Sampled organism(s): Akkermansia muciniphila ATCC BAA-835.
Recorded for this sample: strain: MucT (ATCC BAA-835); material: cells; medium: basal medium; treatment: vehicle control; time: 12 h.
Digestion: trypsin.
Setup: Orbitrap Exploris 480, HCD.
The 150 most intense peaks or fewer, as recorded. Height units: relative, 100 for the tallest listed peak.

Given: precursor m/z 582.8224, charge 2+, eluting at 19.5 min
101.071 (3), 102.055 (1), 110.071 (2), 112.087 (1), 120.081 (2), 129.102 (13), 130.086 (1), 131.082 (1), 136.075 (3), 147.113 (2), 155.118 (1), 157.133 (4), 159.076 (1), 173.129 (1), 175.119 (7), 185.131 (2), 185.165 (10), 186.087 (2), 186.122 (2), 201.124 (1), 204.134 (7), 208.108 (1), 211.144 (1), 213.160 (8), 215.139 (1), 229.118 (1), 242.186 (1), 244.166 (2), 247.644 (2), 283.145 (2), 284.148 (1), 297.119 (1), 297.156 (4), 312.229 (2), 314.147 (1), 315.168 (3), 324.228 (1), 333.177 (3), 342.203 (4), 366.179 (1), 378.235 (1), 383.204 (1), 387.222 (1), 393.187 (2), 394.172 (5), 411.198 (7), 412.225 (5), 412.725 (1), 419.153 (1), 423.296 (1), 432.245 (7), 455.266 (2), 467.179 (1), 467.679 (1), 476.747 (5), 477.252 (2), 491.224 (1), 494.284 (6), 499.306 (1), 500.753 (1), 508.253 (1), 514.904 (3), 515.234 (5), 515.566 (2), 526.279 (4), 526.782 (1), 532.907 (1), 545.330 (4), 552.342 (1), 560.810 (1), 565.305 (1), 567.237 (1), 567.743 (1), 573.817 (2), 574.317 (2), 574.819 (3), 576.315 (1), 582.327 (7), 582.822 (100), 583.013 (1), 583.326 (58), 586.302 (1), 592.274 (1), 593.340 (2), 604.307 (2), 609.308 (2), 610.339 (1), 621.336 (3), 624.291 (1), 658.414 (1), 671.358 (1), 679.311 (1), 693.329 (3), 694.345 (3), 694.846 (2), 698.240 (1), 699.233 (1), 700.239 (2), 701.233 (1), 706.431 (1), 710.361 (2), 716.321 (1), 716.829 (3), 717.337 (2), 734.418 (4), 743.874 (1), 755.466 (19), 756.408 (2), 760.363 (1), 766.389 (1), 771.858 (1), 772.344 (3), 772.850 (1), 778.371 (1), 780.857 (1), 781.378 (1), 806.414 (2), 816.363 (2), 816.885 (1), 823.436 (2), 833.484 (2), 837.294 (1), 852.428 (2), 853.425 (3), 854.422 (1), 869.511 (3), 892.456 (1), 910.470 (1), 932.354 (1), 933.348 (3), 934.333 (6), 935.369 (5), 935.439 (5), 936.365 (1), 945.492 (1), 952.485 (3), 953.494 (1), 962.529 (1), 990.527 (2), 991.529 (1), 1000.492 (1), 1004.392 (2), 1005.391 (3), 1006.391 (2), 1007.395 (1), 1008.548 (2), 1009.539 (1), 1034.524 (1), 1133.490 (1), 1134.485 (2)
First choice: LVELTDYRR, 99%
Theoretical neutral mass: 1163.6299 Da; Precursor error: +0.3 ppm; Explained intensity: 48%; Protein: UvrABC system protein B (uvrB, B2ULI9); Protein's organism: Akkermansia muciniphila; Measured neutral mass: 1163.630 Da; Order not shown by the fragments: Y7-R8
Fragment annotation: 175.119 y1, 494.284 y3, 609.308 y4, 710.361 y5, 823.436 y6, 412.225 y6(2+), 952.485 y7, 476.747 y7(2+), 526.279 y8(2+), 213.160 b2, 342.203 b3, 671.358 b6, 990.527 b8, 693.329 y5-17, 806.414 y6-17, 1034.524 y8-17, 185.165 a2, 962.529 a8, 573.817 parent-18(2+), 582.822 parent(2+), 102.055 immonium E, 112.087 immonium R-17, 136.075 immonium Y, 412.725 y6(2+) iso1, 477.252 y7(2+) iso1, 526.782 y8(2+) iso1, 574.317 parent-18(2+) iso1, 583.326 parent(2+) iso1, 953.494 y7 iso1, 991.529 b8 iso1